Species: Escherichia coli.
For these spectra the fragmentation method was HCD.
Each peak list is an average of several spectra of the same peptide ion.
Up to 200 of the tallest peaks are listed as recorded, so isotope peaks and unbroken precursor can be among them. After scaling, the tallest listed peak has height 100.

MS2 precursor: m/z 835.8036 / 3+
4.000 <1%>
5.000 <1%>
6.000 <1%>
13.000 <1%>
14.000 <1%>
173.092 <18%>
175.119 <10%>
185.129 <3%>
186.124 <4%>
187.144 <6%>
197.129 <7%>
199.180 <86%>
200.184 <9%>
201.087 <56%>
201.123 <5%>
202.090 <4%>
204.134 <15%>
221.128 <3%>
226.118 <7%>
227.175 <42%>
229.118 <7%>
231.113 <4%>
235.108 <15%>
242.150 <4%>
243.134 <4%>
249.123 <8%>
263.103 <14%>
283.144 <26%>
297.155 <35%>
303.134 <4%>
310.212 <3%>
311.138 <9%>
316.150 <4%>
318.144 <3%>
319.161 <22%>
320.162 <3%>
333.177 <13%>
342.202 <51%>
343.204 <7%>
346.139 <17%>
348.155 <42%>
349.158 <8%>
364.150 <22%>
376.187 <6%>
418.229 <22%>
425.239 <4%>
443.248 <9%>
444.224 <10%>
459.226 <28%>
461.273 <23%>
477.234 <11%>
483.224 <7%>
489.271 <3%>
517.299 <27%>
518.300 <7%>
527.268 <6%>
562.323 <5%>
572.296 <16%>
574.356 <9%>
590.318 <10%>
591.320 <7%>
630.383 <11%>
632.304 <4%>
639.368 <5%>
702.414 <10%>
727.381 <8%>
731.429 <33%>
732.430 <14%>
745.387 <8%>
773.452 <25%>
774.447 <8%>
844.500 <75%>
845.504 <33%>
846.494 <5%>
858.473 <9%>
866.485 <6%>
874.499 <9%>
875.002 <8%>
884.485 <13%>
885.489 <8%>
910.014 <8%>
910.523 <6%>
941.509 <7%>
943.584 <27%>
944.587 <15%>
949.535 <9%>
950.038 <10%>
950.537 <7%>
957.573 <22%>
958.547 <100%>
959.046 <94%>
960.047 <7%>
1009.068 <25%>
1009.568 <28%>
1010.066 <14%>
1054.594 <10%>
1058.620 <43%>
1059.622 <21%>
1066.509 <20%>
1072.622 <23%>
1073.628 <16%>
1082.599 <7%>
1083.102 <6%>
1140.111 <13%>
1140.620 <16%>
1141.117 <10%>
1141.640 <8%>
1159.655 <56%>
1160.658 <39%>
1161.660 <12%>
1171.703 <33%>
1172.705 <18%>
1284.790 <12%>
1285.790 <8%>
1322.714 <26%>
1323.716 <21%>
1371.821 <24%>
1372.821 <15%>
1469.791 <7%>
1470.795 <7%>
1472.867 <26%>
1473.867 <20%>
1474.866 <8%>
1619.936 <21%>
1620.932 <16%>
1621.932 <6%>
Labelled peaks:
185.129	int LA
199.180	a2
200.184	a2 13C
201.123	int SL
221.128	int FT-28
227.175	b2
229.118	int LD
231.113	int FT-18
235.108	int DF-28
242.150	int QL
249.123	int FT
263.103	int DF
297.155	int PAQ
316.150	y3-17
333.177	y3
342.202	b3
343.204	b3 13C
346.139	int DFT-18
364.150	int DFT
376.187	int LDF
444.224	int PAQF
461.273	y4
477.234	int LDFT
489.271	b4
562.323	a5
574.356	y5
590.318	b5
591.320	b5 13C
632.304	int PAQFTS
702.414	y6
773.452	y7
774.447	y7 13C
874.499	y16^2
875.002	y16^2 13C
910.014	y17^2
910.523	y17^2 13C
949.535	y18-18^2
950.038	y18-18^2 13C
950.537	y18-18^2 13C2
957.573	y9
958.547	y18^2
959.046	y18^2 13C
1009.068	y19^2
1009.568	y19^2 13C
1010.066	y19^2 13C2
1058.620	y10
1059.622	y10 13C
1082.599	y20^2
1083.102	y20^2 13C
1140.111	y21^2
1140.620	y21^2 13C
1141.117	y21^2 13C2
1171.703	y11
1172.705	y11 13C
1284.790	y12
1285.790	y12 13C
1371.821	y13
1372.821	y13 13C
1472.867	y14
1473.867	y14 13C
1474.866	y14 13C2
1619.936	y15
1620.932	y15 13C
1621.932	y15 13C2
Assignment: LLDFTPAQFTSLLTLAAQLKADK (99%)
Mods: none
Chemical formula: C116H189N27O34
Theoretical neutral mass: 2504.3890 Da
Protein: Ornithine carbamoyltransferase subunit F (argF, P06960)